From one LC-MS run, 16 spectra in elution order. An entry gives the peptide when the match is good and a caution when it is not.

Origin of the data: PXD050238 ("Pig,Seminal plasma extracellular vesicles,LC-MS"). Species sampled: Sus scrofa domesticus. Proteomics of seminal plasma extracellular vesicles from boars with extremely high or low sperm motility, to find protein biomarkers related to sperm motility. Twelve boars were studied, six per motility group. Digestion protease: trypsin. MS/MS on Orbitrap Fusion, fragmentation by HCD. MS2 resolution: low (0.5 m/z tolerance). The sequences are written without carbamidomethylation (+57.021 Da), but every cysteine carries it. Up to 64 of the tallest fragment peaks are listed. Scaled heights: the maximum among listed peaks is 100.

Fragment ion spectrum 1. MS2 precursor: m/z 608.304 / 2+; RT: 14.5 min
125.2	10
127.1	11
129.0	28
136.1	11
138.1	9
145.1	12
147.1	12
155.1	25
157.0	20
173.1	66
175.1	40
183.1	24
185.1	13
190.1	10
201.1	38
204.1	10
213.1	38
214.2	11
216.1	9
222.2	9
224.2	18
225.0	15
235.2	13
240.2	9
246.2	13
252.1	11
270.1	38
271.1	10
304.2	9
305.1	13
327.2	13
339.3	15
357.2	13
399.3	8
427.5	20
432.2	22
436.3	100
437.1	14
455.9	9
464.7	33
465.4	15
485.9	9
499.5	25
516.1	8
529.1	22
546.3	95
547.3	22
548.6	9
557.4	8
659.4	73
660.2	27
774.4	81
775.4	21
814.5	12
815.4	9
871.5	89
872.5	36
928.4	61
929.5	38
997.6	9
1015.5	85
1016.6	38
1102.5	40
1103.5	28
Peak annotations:
y1-H2O 157.0
a2 173.1
y1 175.1
b2-H2O 183.1
b2 201.1
b3-H2O 270.1
y2 304.2
b4-H2O 327.2
y3 432.2
y7^2 436.3
y8^2 464.7
y4 546.3
y4 isotope 547.3
y5 659.4
y5 isotope 660.2
y6 774.4
y6 isotope 775.4
y7 871.5
y7 isotope 872.5
y8 928.4
y8 isotope 929.5
y9 1015.5
y9 isotope 1016.6
y10 1102.5
y10 isotope 1103.5
Possible sequences:
- LSSGPN[+0.9840]INQER - 95%
Mods: deamidation on N6 | Intensity explained: 68% | Backbone bonds with an ion: 10 of 10 | Observed mass: 1214.593 Da

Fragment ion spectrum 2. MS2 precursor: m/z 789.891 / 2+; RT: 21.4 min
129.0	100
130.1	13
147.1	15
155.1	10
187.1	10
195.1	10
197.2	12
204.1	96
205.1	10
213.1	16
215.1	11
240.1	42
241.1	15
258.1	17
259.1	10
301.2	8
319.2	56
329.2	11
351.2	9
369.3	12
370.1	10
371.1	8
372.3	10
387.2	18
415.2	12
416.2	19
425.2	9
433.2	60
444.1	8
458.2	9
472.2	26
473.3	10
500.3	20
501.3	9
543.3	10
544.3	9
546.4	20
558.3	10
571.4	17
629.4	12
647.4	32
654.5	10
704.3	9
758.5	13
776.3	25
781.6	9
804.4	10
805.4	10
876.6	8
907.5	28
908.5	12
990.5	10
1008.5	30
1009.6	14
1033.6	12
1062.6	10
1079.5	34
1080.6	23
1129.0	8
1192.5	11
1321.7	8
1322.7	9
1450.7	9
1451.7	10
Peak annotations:
y1-H2O 129.0
y1 147.1
y2-NH3 187.1
y2 204.1
b2-H2O 240.1
b2 258.1
y3-H2O 301.2
y3 319.2
b3-H2O 369.3
b3 387.2
y4-H2O 415.2
y4-NH3 416.2
y4 433.2
a4 472.2
b4 500.3
a5 543.3
y5 546.4
b5 571.4
y6-H2O 629.4
y6 647.4
y7 776.3
y8 907.5
y8 isotope 908.5
y9-H2O 990.5
y9 1008.5
y9 isotope 1009.6
b9 1033.6
y10 1079.5
y10 isotope 1080.6
y11 1192.5
y12 1321.7
y13 1450.7
y13 isotope 1451.7
Possible sequences:
- KEEIATMETINN[+0.9840]GK - 98%
Mods: deamidation on N12 | Intensity explained: 73% | Backbone bonds with an ion: 13 of 13 | Protein match: 4-trimethylaminobutyraldehyde dehydrogenase (ALDH9A1, Q29228) | Observed mass: 1577.767 Da

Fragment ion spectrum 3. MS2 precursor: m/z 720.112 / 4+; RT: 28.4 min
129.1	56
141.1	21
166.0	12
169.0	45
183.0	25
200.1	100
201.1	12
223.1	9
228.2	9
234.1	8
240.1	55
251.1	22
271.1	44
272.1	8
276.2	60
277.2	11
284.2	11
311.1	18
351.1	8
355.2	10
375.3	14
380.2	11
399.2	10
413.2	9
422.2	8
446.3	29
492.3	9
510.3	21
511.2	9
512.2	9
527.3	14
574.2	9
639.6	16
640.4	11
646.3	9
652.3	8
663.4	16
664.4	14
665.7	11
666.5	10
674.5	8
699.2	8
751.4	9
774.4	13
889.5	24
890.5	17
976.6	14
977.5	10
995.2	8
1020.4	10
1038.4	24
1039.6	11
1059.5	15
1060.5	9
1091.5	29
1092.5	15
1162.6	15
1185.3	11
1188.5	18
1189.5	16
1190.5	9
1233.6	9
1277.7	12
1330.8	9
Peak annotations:
b2 200.1
b3 271.1
y2 276.2
y3 375.3
b5-NH3 422.2
y4 446.3
b6-H2O 492.3
b6 510.3
b6 isotope 511.2
y5-H2O 527.3
y6 646.3
y7 or b16^2 774.4
y8 889.5
y8 isotope 890.5
y9 976.6
y9 isotope 977.5
b21^2 995.2
y10 1091.5
y10 isotope 1092.5
y11 1162.6
y12 1233.6
y13 or y27-H2O^2 1330.8
Possible sequences:
- AQAPAAPADEVKPAETPAAN[+0.9840]SDQTVAVKE - 90%
- AQAPAAPADEVKPAETPAANSDQ[+0.9840]TVAVKE - 5%
Mods: deamidation on N20 | Intensity explained: 43% | Backbone bonds with an ion: 12 of 28 | Protein match: Brain abundant membrane attached signal protein 1 (BASP1, A0A8D0PSH7) | Observed mass: 2876.419 Da

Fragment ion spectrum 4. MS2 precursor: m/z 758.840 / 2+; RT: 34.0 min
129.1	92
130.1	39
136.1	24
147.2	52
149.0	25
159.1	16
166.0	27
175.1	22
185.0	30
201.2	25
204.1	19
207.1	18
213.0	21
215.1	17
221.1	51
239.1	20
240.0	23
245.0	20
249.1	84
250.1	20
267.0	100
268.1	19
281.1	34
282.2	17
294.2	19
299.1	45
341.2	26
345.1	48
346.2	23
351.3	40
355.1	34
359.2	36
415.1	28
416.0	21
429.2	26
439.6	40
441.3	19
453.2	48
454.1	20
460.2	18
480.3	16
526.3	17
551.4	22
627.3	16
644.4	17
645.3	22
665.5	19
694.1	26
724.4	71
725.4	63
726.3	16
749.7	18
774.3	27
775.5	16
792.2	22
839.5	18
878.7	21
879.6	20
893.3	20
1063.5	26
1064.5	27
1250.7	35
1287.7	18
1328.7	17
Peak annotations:
y1-H2O 129.1
y1 147.2
imm(W) 159.1
a2 239.1
b2-H2O 249.1
b2 267.0
y2 294.2
y3 351.3
b3 453.2
b3 isotope 454.1
y4 480.3
y5 627.3
y11^2 694.1
y6 724.4
precursor-H2O^2 749.7
b6-H2O 774.3
b6-H2O isotope 775.5
y7 839.5
y9 1063.5
Possible sequences:
- EHWSHDPFEGFK as its M+1 isotope - 99%
Mods: none | Intensity explained: 38% | Backbone bonds with an ion: 10 of 11 | Observed mass: 1515.665 Da (M+1 peak)

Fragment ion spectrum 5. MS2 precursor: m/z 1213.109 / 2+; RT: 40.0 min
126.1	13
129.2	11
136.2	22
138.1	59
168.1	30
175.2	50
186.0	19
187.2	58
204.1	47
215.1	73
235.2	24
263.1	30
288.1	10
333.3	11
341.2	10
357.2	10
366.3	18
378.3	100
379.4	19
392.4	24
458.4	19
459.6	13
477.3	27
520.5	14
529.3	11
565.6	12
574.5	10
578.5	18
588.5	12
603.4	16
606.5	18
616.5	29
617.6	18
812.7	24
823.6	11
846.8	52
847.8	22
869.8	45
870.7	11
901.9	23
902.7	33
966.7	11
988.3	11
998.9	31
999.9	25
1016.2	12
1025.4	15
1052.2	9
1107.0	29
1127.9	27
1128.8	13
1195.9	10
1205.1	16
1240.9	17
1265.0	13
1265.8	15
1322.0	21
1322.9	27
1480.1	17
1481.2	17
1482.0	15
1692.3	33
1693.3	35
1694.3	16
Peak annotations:
imm(Y) 136.2
y1 175.2
a2 187.2
b2 215.1
b3 378.3
b3 isotope 379.4
y4 458.4
b4 477.3
y5 529.3
a5 578.5
b5-H2O 588.5
b5 606.5
y6 616.5
y8 812.7
y17^2 846.8
y9 869.8
y9 isotope 870.7
y10 998.9
y11 1127.9
y11 isotope 1128.8
precursor-NH3^2 1205.1
y12 1265.0
y13 1322.0
y15 1480.1
y15 isotope 1481.2
y17 1692.3
y17 isotope 1693.3
Possible sequences:
- TIYVEQPDSAGHEEGPVSAAVIR - 99%
Mods: none | Intensity explained: 54% | Backbone bonds with an ion: 16 of 22 | Observed mass: 2424.203 Da

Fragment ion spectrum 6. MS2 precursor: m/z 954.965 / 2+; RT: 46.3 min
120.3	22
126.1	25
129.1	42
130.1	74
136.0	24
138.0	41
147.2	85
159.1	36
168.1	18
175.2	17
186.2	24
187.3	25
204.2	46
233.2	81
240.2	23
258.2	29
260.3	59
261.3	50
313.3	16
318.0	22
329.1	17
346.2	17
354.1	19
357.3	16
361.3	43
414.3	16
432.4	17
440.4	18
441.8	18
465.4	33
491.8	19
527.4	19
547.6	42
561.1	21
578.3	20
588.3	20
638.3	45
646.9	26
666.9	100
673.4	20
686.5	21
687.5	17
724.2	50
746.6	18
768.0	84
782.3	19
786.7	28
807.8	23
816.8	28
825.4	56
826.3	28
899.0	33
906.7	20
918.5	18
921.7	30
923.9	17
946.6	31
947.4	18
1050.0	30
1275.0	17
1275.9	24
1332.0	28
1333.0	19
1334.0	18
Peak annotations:
imm(F) 120.3
y1-H2O 129.1
y1 147.2
imm(W) 159.1
a2 233.2
y2 260.3
b3-H2O 357.3
y3 361.3
y4 547.6
y10^2 638.3
y11^2 666.9
y13^2 768.0
y14^2 or b14^2 825.4
y7 921.7
y10 1275.9
Possible sequences:
- IFNSDGPQ[+0.9840]KDCVWTIK - 80%
- IFN[+0.9840]SDGPQKDCVWTIK - 15%
Observed mass: 1907.915 Da

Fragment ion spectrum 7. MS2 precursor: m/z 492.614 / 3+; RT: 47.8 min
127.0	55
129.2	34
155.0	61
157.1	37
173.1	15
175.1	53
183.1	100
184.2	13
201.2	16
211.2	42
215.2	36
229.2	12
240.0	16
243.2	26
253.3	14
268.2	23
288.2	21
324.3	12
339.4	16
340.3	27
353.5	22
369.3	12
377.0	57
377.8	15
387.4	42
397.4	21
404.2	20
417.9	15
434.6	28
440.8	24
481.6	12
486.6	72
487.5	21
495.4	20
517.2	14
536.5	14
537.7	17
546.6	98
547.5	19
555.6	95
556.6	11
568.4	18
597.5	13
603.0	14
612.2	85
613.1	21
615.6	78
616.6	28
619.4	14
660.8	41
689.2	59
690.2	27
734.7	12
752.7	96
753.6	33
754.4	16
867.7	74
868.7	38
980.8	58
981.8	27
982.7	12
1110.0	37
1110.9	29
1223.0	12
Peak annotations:
a2 129.2
b2 157.1
y1 175.1
y2 288.2
y6^2 377.0
y3 387.4
y7^2 434.6
y4 486.6
y4 isotope 487.5
b10-H2O^2 536.5
y9^2 555.6
y5-H2O 597.5
y10^2 612.2
y5 615.6
y5 isotope 616.6
y11^2 660.8
y12^2 689.2
y6 752.7
y6 isotope 753.6
y7 867.7
y7 isotope 868.7
y8 980.8
y8 isotope 981.8
y9 1110.0
y9 isotope 1110.9
y10 1223.0
Possible sequences:
- VGPLELN[+0.9840]HEVVLR - 98%
Mods: deamidation on N7 | Intensity explained: 56% | Backbone bonds with an ion: 12 of 12 | Observed mass: 1474.820 Da

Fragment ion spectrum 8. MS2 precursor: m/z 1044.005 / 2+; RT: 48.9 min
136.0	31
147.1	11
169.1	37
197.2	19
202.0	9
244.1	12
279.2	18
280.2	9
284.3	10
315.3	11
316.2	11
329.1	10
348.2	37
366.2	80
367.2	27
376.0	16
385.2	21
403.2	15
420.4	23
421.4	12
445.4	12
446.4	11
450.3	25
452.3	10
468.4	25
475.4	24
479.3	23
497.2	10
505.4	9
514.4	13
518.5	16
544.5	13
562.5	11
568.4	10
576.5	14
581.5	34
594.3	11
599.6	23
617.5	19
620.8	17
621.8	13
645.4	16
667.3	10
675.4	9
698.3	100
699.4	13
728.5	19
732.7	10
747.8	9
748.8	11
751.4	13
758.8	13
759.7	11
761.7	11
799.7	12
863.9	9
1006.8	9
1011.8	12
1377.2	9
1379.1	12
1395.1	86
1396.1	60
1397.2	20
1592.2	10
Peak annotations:
y1 147.1
b2 279.2
y2 284.3
b3-H2O 348.2
b3 366.2
y3 385.2
b4-H2O 479.3
b4 497.2
y4 514.4
b5 594.3
y5 645.4
b6-H2O 675.4
y13^2 698.3
Possible sequences:
- YN[+0.9840]SMPVPGPNGTILMETHK - 95%
Mods: deamidation on N2 | Intensity explained: 29% | Backbone bonds with an ion: 10 of 18 | Observed mass: 2085.995 Da

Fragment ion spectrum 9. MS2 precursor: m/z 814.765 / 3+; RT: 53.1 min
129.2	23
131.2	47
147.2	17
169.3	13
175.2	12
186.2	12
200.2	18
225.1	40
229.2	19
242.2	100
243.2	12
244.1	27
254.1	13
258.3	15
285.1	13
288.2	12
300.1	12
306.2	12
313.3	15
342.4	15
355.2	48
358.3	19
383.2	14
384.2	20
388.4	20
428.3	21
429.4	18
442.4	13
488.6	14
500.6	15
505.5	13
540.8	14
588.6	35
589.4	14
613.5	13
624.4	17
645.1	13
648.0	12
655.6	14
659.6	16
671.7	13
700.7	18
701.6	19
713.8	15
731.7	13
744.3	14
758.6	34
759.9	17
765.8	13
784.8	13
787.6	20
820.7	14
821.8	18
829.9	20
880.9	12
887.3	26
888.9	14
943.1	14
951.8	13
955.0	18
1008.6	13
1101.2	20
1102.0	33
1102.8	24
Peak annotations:
y1 147.2
b2-NH3 225.1
b2 242.2
y2-NH3 258.3
b3 313.3
y3 388.4
b4 428.3
y5 588.6
y5 isotope 589.4
y6 659.6
b13^2 701.6
y7 758.6
y15^2 765.8
y16^2 829.9
y17^2 887.3
y18^2 951.8
y21^2 1101.2
Possible sequences:
- LQADIEN[+0.9840]QSGKDTSPVVASLLQK - 60%
- LQADIENQ[+0.9840]SGKDTSPVVASLLQK - 30%
Observed mass: 2441.273 Da

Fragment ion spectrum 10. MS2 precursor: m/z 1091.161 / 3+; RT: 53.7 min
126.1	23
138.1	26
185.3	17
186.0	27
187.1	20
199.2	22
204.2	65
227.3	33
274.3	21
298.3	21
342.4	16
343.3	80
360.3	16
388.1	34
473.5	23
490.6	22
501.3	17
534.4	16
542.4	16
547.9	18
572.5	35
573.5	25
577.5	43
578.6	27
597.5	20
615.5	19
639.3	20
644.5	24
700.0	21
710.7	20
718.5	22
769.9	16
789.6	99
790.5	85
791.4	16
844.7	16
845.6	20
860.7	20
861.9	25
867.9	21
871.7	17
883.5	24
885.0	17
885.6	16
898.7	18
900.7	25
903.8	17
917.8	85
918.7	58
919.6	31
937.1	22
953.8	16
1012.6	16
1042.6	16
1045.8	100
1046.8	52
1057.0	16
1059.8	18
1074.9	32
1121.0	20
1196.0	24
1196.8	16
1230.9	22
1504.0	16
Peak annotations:
b2 227.3
b3 298.3
y3 343.3
y4-NH3 473.5
y4 490.6
y5 577.5
b7 710.7
y7 789.6
y8 860.7
y9-NH3 900.7
y9 or y19^2 917.8
b9 953.8
y11 1045.8
y11 isotope 1046.8
b11 1196.0
b11 isotope 1196.8
y14 1230.9
Possible sequences:
- ILAPGEEENLEIEDDEDEGGAGAGAPDSFPAR as its M+1 isotope - 90%
Mods: none | Intensity explained: 38% | Backbone bonds with an ion: 12 of 31 | Observed mass: 3270.461 Da (M+1 peak)

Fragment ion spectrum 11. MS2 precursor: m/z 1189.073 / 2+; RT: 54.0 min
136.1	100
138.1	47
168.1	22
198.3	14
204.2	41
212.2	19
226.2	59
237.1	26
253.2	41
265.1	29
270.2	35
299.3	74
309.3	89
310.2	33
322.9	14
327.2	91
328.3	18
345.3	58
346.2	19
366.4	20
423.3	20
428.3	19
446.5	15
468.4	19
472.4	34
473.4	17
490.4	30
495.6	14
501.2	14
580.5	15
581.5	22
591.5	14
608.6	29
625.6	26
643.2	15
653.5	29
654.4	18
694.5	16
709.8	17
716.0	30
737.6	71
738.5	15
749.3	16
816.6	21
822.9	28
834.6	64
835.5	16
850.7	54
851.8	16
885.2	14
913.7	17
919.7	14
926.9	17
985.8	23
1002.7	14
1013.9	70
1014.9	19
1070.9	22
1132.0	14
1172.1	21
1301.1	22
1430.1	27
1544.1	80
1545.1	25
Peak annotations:
imm(Y) 136.1
b2 270.2
y2 345.3
y3-H2O 490.4
a6 580.5
b6-NH3 or y4-H2O 591.5
b6 608.6
y5 or b7 737.6
y6-H2O 816.6
a8 822.9
y6 834.6
y6 isotope 835.5
b8 850.7
b8 isotope 851.8
b16^2 885.2
a9 985.8
b9 1013.9
b9 isotope 1014.9
b10 1070.9
b11 1172.1
b12 1301.1
b13 1430.1
b14 1544.1
b14 isotope 1545.1
Possible sequences:
- LRPVAAEIYGTEENPQTYYY - 99%
Mods: none | Intensity explained: 45% | Backbone bonds with an ion: 11 of 19 | Observed mass: 2376.131 Da

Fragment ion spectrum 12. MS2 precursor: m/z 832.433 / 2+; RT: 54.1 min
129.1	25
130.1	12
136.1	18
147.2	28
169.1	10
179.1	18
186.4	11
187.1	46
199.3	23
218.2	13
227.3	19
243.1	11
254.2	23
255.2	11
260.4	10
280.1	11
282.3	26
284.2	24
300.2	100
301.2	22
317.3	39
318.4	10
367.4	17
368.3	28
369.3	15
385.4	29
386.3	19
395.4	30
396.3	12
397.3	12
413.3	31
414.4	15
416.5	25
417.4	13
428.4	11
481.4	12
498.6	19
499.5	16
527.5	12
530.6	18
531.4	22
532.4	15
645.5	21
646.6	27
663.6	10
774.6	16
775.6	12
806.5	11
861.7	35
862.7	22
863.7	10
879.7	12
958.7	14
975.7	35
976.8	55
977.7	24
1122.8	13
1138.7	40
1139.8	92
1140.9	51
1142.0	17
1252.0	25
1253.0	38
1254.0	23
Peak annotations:
imm(Y) 136.1
y1 147.2
b2-H2O 169.1
b2 187.1
y2 260.4
b3-H2O 282.3
b3 300.2
y3 317.3
a4 385.4
b4-H2O 395.4
b4 413.3
y4 416.5
a5 498.6
y5 531.4
y6 645.5
y7 774.6
y8 861.7
y8 isotope 862.7
y9 975.7
y10 1138.7
Possible sequences:
- EGLLLYNSENN[+0.9840]VGLK - 50%
- EGLLLYNSEN[+0.9840]NVGLK - 45%
Protein match: Tetraspanin-9 (TSPAN9, Q06AA5) | Observed mass: 1662.851 Da

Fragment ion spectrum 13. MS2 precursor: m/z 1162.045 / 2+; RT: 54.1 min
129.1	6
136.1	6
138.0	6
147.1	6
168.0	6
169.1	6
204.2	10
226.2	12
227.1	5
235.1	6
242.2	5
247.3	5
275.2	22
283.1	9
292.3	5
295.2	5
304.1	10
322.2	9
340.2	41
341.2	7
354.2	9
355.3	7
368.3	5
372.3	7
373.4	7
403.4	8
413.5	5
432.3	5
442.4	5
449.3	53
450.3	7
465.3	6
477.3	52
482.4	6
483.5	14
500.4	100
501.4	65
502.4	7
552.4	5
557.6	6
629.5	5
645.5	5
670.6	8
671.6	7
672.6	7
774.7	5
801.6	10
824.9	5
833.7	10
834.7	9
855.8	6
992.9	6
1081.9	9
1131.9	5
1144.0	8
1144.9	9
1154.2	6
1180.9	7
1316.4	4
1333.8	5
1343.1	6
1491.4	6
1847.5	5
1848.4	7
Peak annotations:
y1-H2O 129.1
imm(Y) 136.1
y1 147.1
y3 275.2
b3-H2O 322.2
b3 340.2
y4 403.4
a4 449.3
b4 477.3
y5-H2O 482.4
y5-NH3 483.5
y5 500.4
b6 645.5
y7 670.6
b8-H2O 801.6
y8 833.7
y18^2 992.9
b10 1081.9
y10 1144.0
b11 1180.9
Possible sequences:
- DSHHPASSFN[+0.9840]VYFYGIPQGAK - 85%
- another sequence or form - 15%
Mods: deamidation on N10 | Intensity explained: 53% | Backbone bonds with an ion: 11 of 20 | Observed mass: 2322.075 Da

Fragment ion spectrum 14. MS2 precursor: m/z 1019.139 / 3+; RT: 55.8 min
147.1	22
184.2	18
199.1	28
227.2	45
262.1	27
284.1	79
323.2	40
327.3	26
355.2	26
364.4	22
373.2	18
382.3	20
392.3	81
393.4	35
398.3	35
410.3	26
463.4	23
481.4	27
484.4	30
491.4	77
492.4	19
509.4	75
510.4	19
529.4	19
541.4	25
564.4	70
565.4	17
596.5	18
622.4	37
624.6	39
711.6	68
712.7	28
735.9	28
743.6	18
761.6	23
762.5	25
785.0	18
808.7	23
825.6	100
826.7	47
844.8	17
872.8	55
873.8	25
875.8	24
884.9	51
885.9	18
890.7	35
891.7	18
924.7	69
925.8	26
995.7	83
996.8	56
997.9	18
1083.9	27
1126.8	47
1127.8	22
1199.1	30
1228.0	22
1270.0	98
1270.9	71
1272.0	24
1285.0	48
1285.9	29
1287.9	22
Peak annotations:
b2 227.2
y3 393.4
b4-H2O 410.3
y5 564.4
y5 isotope 565.4
y6 711.6
y6 isotope 712.7
y7 825.6
y7 isotope 826.7
y17-H2O^2 875.8
b8 890.7
b8 isotope 891.7
y8 924.7
y8 isotope 925.8
y9 995.7
y9 isotope 996.8
y10 1126.8
y10 isotope 1127.8
y12 1285.0
y12 isotope 1285.9
b13 1287.9
Possible sequences:
- EPNSVLLHPN[+0.9840]GGAPEGAEGTMAVNFGNMDK as its M+1 isotope - 80%
- another sequence or form - 20%
Observed mass: 3054.395 Da (M+1 peak)

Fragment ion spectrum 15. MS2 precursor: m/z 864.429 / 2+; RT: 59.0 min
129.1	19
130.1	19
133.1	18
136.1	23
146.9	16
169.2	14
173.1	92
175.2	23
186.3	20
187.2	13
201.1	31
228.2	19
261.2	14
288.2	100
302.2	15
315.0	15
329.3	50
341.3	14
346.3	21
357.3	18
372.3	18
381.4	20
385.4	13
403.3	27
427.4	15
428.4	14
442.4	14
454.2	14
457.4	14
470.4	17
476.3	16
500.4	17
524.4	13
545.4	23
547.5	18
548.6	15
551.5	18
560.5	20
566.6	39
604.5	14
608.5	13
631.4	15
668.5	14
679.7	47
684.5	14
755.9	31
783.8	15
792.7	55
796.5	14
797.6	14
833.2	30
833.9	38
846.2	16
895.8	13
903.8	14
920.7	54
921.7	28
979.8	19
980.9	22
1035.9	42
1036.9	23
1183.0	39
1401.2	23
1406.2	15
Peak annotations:
imm(Y) 136.1
a2 173.1
y1 175.2
b2 201.1
y2 288.2
b3 329.3
y3-H2O 385.4
y3 403.3
y4 566.6
y5 679.7
y6 792.7
y7 920.7
y7 isotope 921.7
y8 1035.9
y8 isotope 1036.9
y9 1183.0
Possible sequences:
- TVQGCFN[+0.9840]QLLYDIR - 90%
- TVQGCFNQ[+0.9840]LLYDIR - 10%
Mods: deamidation on N7 | Intensity explained: 45% | Backbone bonds with an ion: 11 of 13 | Observed mass: 1726.843 Da

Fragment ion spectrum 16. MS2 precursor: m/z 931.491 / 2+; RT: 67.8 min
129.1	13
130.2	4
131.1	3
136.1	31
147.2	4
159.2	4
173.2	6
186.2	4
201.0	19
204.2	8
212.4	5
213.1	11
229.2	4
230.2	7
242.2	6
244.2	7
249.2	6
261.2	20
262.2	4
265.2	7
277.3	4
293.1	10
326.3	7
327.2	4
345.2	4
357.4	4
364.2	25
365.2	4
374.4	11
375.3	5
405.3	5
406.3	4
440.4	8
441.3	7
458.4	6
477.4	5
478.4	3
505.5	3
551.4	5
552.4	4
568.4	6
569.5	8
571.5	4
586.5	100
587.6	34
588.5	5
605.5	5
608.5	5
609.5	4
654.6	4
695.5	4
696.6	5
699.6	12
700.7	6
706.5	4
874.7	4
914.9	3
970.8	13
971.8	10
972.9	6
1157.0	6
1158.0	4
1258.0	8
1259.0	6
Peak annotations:
y1-H2O 129.1
imm(Y) 136.1
y1 147.2
imm(W) 159.2
a2 173.2
b2 201.0
y2-NH3 244.2
y2 261.2
y3-NH3 357.4
b3 364.2
b3 isotope 365.2
y3 374.4
b4 477.4
y5-H2O 568.4
y5 586.5
y5 isotope 587.6
b5 605.5
y6 699.6
y6 isotope 700.7
b6 706.5
y9 970.8
y9 isotope 971.8
Possible sequences:
- AEYLQTWGTLIPN[+0.9840]INK - 75%
- AEYLQTWGTLIPNIN[+0.9840]K - 20%
Observed mass: 1860.967 Da